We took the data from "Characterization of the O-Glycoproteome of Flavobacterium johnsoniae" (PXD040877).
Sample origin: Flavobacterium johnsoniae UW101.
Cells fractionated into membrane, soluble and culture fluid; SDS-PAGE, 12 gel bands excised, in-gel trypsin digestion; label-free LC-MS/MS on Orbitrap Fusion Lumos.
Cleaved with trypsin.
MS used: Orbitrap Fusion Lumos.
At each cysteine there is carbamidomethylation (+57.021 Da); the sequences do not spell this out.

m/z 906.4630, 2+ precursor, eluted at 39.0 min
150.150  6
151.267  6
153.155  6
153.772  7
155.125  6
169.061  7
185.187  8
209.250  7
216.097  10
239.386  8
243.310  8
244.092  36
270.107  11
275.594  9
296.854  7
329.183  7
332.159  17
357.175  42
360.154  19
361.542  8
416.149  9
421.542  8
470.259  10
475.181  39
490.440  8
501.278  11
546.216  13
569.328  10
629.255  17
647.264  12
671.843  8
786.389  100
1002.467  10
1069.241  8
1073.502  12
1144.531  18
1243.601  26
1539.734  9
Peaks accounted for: 216.10 = a3, 244.09 = b3, 270.11 = int. DGP, 329.18 = a4, 357.18 = b4, 470.26 = b5, 501.28 = y4, 569.33 = b6, 671.84 = y13(2+), 786.39 = y7, 1002.47 = y9, 1073.50 = y10, 1144.53 = y11, 1243.60 = y12
Possible sequences: {"DGAILVVAATDGPMPQTR": "99%"}
Molecular formula: C77H130N22O26S
Monoisotopic mass: 1810.9247 Da
Error: -7.3 ppm
Protein's organism: Flavobacterium johnsoniae
Observed mass: 1810.911 Da
Specificity: one end was not made by the enzyme